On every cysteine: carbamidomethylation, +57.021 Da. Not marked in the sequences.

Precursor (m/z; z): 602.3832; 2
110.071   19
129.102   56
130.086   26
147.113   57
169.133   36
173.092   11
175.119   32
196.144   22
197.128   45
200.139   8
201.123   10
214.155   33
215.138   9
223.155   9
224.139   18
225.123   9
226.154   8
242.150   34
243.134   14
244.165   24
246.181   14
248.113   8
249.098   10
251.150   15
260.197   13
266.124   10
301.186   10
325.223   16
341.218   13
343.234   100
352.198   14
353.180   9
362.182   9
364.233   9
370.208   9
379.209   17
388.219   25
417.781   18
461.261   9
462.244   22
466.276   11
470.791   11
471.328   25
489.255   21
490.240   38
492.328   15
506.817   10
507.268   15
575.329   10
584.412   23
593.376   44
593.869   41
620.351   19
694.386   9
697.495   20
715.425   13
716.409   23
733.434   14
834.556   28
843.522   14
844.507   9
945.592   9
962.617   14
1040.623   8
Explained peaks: y1 = 147.113, y2 = 246.181, y3 = 343.234, y4 = 471.328, y5 = 584.412, y6 = 697.495, y7 = 834.556, y7++ = 417.781, y8 = 962.617, b2 = 242.150, b3 = 370.208, b4 = 507.268, b5 = 620.351, b6 = 733.434, y1-H2O = 129.102, y1-NH3 = 130.086, y3-H2O = 325.223, y8-NH3 = 945.592, b2-H2O = 224.139, b2-NH3 = 225.123, b3-H2O = 352.198, b3-NH3 = 353.180, b4-H2O = 489.255, b4-NH3 = 490.240, b6-H2O = 715.425, b6-NH3 = 716.409, b7-H2O = 843.522, b7-NH3 = 844.507, b8-H2O++ = 470.791, b9-NH3 = 1040.623, a2 = 214.155, parent-H2O++ = 593.376, parent-NH3++ = 593.869, internal-PV-CO = 169.133, internal-PV = 197.128, internal-HL-CO = 223.155, internal-KP = 226.154, internal-HL = 251.150, internal-QH = 266.124, internal-HLL = 364.233, internal-LQH = 379.209, internal-HLLK = 492.328, immonium H = 110.071
Best candidate: QLQHLLKPVK
Match probability: 0.99
Close rivals: -
Formula: C56H98N16O13
Calculated mass: 1202.7499 Da
Share of listed intensity explained: 77%
Bonds covered: 8 of 9
Taxon: Homo sapiens
Neutral mass: 1202.752 Da
Order taken from the database: Q1-L2

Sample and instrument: Sample organism: Homo sapiens. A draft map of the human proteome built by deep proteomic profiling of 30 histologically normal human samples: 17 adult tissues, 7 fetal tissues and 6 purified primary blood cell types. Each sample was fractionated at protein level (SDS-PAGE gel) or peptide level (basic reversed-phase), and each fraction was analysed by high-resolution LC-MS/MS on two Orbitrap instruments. The sample: clinical group: histologically normal; time: adult; material: ovary; extract: SDS-PAGE gel protein fractionation; method: gel fractionation, LTQ Orbitrap Elite; fraction: 04. Proteins were subjected to digestion with trypsin. Ions fragmented via HCD.